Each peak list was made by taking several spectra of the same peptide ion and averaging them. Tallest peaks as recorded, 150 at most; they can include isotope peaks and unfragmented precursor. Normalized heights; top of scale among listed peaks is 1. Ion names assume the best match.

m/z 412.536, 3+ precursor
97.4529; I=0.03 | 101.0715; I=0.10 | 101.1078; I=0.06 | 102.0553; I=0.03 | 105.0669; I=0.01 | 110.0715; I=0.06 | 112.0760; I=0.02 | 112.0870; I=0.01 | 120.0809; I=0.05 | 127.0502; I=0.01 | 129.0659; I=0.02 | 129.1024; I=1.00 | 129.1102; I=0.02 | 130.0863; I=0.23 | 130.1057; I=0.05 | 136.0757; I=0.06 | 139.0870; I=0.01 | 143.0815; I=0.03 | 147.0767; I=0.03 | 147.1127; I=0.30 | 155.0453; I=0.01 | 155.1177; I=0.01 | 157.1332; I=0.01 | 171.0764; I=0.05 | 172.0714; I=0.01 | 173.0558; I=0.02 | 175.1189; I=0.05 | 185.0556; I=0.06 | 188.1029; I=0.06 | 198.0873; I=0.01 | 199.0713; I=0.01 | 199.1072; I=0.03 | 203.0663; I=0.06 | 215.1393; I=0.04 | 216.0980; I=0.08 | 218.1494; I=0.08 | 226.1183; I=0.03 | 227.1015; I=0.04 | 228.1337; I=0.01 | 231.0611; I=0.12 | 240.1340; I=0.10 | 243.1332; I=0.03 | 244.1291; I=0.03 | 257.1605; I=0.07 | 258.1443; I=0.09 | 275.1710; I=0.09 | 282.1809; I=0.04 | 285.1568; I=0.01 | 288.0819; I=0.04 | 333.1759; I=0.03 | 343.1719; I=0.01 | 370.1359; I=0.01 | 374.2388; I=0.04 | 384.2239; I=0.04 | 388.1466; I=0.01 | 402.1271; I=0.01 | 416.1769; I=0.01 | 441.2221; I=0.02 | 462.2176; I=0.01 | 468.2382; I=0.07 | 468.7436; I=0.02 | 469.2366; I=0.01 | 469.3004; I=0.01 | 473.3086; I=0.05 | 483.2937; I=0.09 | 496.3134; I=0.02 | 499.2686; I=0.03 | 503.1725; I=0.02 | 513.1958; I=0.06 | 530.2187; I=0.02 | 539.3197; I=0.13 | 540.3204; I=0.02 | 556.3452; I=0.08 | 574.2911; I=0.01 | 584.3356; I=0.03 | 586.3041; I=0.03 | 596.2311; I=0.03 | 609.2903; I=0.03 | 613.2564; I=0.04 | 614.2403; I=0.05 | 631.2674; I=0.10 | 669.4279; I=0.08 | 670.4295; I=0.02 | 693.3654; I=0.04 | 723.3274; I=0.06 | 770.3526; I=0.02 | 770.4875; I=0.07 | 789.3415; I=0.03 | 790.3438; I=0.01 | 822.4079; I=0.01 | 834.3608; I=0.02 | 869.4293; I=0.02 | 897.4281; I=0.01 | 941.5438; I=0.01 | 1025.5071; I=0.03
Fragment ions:
* 101.0715 = Imm-Q
* 101.1078 = Imm-K
* 129.1024 = y1-H2O
* 130.0863 = y1-NH3
* 130.1057 = y1-H2O M+1
* 147.1127 = y1
* 203.0663 = a2
* 231.0611 = b2
* 257.1605 = y2-H2O
* 258.1443 = y2-NH3
* 275.1710 = y2
* 288.0819 = b3
* 374.2388 = y3
* 388.1466 = DGNT internal
* 402.1271 = b4
* 473.3086 = y4
* 503.1725 = b5
* 556.3452 = y5-CH4SO
* 669.4279 = y6-CH4SO
* 670.4295 = y6-CH4SO M+1
* 770.4875 = y7-CH4SO
* 897.4281 = b9-CH4SO
* 941.5438 = y9-CH4SO
Interpretation: DDGNTIM[+15.9949]VVQK
Chance of being right: 99%
Other contenders: none
PTMs: oxidation on M7
Formula: C50H86N14O20S
Theoretical neutral mass: 1234.5864 Da
Intensity explained: 52%
Backbone bonds with an ion: 8 of 10
From protein: Outer membrane lipoprotein SlyB (slyB, P0A905)
Residues the ladder does not order: I6-M7

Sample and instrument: The sample derives from Escherichia coli. Fragment ions were generated by HCD.